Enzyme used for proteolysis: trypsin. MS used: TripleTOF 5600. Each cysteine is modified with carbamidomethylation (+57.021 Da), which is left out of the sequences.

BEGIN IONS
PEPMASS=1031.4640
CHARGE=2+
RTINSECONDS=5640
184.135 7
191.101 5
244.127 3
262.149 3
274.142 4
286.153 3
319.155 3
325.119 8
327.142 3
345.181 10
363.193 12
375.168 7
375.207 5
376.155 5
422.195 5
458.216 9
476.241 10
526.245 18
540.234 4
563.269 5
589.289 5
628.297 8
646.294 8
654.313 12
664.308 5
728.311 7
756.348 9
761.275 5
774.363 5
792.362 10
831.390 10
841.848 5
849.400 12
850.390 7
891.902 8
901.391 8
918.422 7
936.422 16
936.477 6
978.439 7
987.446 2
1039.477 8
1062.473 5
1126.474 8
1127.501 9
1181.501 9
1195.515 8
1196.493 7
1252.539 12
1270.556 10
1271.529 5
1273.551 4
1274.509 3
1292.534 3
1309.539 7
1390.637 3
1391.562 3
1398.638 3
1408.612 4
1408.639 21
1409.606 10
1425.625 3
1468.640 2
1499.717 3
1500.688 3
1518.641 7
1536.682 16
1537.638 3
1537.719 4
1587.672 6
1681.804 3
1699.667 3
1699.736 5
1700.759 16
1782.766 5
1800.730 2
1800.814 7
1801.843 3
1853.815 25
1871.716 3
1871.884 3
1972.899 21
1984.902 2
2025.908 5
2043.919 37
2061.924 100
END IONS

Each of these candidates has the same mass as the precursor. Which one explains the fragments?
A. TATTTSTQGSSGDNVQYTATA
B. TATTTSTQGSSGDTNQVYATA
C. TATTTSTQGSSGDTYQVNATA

A
Matching b and y ions: 21 for A, 14 for B and 15 for C.

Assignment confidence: near certain, 99%
Fragment ions: y2+ at 191.10, y3-H2O+ at 244.13, b3+ at 274.14, y4-H2O+ at 345.18, y4+ at 363.19, b5-H2O+ at 458.22, b5+ at 476.24, y5+ at 526.25, b6+ at 563.27, b7-H2O+ at 646.29, y6+ at 654.31, b7+ at 664.31, b8-H2O+ at 774.36, b8+ at 792.36, b9-H2O+ at 831.39, b9+ at 849.40, y8-NH3+ at 850.39, b10-H2O+ at 918.42, b10+ at 936.42, y10+ at 1039.48, b12-H2O+ at 1062.47, b13+ at 1195.52, y12-NH3+ at 1196.49, y13-H2O+ at 1252.54, y13+ at 1270.56, b14-NH3+ at 1292.53, b14+ at 1309.54, y14+ at 1398.64, b15+ at 1408.61, b16-H2O+ at 1518.64, b16+ at 1536.68, b17+ at 1699.74, b18-H2O+ at 1782.77, b18+ at 1800.81, b19-H2O+ at 1853.82, b20+ at 1972.90, parent+ at 2061.92